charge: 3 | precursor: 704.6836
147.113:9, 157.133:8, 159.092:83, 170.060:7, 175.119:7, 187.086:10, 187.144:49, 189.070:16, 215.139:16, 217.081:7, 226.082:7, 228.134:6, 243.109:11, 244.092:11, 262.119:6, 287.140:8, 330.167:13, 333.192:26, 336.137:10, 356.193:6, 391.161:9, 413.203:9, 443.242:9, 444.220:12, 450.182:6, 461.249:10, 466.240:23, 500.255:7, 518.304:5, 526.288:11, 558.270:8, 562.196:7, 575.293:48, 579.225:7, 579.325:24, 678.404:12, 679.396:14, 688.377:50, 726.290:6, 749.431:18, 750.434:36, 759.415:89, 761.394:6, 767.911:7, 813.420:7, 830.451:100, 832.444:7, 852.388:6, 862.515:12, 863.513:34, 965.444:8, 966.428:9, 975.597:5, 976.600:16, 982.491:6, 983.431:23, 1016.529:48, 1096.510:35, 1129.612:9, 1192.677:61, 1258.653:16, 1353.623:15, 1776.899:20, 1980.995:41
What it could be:
- MGFNEFKELWAALNQWK - 0.99
Modifications: none; Theoretical neutral mass: 2111.0299 Da; Backbone bonds with an ion: 16 of 16; Protein: EF-hand domain-containing protein (NEMVEDRAFT_v1g81972, A7RI54); Organism: Nematostella vectensis; Measured neutral mass: 2111.029 Da; Order taken from the database: none
Ions assigned: 147.113 y1; 333.192 y2; 461.249 y3; 575.293 y4; 688.377 y5; 759.415 y6; 830.451 y7; 1016.529 y8; 1129.612 y9; 1258.653 y10; 1776.899 y14; 1980.995 y16; 189.070 b2; 336.137 b3; 450.182 b4; 579.225 b5; 726.290 b6; 983.431 b8; 1096.510 b9; 1353.623 b11; 443.242 y3-H2O; 444.220 y3-NH3; 558.270 y4-NH3; 813.420 y7-NH3; 500.255 y8-NH3++; 982.491 y16-NH3++; 562.196 b5-NH3; 226.082 NE-H2O internal; 228.134 LN internal; 243.109 NQ internal; 244.092 NE internal; 262.119 FN internal; 356.193 LNQ internal; 391.161 FNE internal; 159.092 immonium W

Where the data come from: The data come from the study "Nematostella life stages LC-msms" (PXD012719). Taxon: Nematostella vectensis. The proteins were cleaved with trypsin. MS used: Q Exactive. Fragment peaks have been charge-reduced to 1+ wherever their charge could be determined.